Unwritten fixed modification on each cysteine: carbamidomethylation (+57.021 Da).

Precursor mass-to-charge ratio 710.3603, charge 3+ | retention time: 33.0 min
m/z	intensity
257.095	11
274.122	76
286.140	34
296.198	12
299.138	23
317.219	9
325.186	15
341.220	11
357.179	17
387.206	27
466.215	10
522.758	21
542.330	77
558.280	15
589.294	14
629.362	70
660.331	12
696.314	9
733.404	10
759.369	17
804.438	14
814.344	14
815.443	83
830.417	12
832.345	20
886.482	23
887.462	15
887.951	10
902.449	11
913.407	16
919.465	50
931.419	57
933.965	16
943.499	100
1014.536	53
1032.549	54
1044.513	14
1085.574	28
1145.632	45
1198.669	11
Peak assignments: y3 +VAK at 317.219; y5 +PQ at 542.330; y6 +S at 629.362; y7 +W at 815.443; y8 +A at 886.482; y9 +G at 943.499; y10 +A at 1014.536; y11 +A at 1085.574; y12 +L at 1198.669; b3 +GDI at 286.140; b4 +A at 357.179; b8 at 832.345; b9 +V at 931.419; b10 +L at 1044.513; b8-H2O at 814.344; b9-H2O at 913.407; int. PQV at 325.186
Plausible peptides:
1) GDIACDTVVLAAGAWSPQVAK - very strong
Modifications: only the fixed ones
Mass error: -1.5 ppm
Cleavages seen: 12 of 20
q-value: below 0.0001
From protein: Sarcosine oxidase, beta subunit family protein (MXAN_3963, Q1D5D0)
Order not shown by the fragments: G1-I3, C5-V8, P17-Q18, V19-K21
Probable co-eluting peptide: ICIIDATWTGLR, 2+, precursor 709.88. Ions: b2 at 274.122; b3 at 387.206; y6 at 733.404; y7 at 804.438; y8 at 919.465; y9 at 1032.549; y10 at 1145.632

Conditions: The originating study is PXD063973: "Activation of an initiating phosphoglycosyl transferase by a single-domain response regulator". Sample organism: Myxococcus xanthus DK 1622. Experimental condition: strain: DK1622 background; material: cells. Proteins were subjected to digestion with trypsin. Precursors were fragmented using HCD; instrument: Orbitrap Exploris 480.